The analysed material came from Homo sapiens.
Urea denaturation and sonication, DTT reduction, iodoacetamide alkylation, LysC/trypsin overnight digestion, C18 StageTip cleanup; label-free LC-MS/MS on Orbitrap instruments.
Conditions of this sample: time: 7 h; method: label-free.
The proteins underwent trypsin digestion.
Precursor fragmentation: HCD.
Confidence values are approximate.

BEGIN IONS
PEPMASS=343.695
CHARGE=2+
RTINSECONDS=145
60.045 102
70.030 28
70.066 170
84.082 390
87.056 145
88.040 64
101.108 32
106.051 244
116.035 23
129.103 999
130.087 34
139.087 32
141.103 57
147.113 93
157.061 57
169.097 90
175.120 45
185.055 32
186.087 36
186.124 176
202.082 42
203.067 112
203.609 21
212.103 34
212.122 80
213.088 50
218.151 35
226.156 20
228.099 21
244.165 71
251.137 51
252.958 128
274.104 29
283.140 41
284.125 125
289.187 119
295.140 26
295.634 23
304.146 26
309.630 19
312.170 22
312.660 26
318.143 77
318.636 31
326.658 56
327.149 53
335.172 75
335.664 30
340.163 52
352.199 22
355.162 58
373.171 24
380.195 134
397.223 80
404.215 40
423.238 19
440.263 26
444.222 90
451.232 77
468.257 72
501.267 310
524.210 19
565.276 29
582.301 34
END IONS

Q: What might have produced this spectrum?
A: {"GKPDAAK": 0.98}

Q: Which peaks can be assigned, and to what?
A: 147.113 = y1, 218.151 = y2, 289.187 = y3, 404.215 = y4, 501.267 = y5, 251.137 = y5++, 186.124 = b2, 129.103 = y1-H2O, 130.087 = y1-NH3, 169.097 = b2-NH3, 380.195 = b4-H2O, 451.232 = b5-H2O, 284.125 = PDA internal, 355.162 = PDAA internal, 70.066 = imm P, 84.082 = imm K-NH3, 88.040 = imm D, 101.108 = imm K

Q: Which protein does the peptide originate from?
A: High mobility group protein B1 (HMGB1, P09429), residues 166 to 172.